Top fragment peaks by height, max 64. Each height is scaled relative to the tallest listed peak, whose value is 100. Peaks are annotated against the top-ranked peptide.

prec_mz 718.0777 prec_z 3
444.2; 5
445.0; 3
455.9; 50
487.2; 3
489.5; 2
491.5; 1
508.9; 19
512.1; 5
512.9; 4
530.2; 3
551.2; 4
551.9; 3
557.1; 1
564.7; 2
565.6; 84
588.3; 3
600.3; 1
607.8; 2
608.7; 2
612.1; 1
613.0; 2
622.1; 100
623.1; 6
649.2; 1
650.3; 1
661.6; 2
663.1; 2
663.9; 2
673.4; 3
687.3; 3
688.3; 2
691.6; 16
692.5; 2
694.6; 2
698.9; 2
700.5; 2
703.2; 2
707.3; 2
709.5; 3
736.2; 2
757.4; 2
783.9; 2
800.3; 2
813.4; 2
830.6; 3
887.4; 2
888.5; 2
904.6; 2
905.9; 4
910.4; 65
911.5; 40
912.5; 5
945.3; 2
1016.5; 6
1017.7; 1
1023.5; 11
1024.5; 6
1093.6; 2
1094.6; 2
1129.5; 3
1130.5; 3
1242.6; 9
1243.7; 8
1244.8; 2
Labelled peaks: none made
Top candidate: unassigned
Precursor neutral mass: 2151.211 Da

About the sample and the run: The sample derives from Saccharomyces cerevisiae. The sample: run type: fraction series; method: TMT 2-plex, multinotch SPS-MS3, Orbitrap Fusion; fraction: super-fraction 7. Low-resolution MS/MS; allow 0.5 m/z on fragment masses.